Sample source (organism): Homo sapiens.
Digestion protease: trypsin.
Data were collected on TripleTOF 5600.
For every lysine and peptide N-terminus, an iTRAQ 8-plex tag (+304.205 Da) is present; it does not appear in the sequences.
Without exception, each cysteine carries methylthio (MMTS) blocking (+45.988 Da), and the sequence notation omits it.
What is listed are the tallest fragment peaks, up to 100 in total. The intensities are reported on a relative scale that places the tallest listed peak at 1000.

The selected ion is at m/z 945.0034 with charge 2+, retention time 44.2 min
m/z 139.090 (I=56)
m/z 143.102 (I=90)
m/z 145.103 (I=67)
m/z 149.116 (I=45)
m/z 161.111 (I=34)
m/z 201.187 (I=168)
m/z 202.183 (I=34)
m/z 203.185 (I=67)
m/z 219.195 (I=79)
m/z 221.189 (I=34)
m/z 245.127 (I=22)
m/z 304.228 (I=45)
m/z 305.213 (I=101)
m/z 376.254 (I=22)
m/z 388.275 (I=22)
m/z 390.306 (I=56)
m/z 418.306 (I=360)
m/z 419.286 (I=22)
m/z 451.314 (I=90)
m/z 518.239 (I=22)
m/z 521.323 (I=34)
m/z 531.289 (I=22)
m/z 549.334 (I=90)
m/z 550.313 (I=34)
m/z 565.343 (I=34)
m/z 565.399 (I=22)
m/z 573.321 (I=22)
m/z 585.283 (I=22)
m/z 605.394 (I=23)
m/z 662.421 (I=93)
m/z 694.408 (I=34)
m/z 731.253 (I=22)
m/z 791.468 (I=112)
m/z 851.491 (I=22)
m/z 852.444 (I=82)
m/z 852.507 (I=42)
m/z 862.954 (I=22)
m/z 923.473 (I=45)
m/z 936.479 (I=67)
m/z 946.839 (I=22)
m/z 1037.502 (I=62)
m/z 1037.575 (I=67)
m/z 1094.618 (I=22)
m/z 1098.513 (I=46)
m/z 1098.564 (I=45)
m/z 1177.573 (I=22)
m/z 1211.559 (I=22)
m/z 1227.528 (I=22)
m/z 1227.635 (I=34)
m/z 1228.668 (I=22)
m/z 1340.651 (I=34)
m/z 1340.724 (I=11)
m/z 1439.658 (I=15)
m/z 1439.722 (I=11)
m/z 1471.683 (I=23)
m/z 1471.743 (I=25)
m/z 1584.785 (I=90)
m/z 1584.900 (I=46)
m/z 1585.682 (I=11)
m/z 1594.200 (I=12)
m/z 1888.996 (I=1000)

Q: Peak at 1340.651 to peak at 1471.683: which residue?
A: A difference of 131.032 is observed; it matches methionine (M), residue mass 131.040.

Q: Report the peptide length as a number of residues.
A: Peptide length = 11 residues.

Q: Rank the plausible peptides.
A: LMIEMDGTENK
Certainty: 99%

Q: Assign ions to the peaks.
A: tag ion at 305.213; a1 at 390.306; y1 at 451.314; b2 at 549.334; b3 at 662.421; y3 at 694.408; b4 at 791.468; p-NH3 2+ at 936.479; y7 at 1098.513; b8-H2O at 1177.573; y9 at 1340.651; y10 at 1471.683; p at 1888.996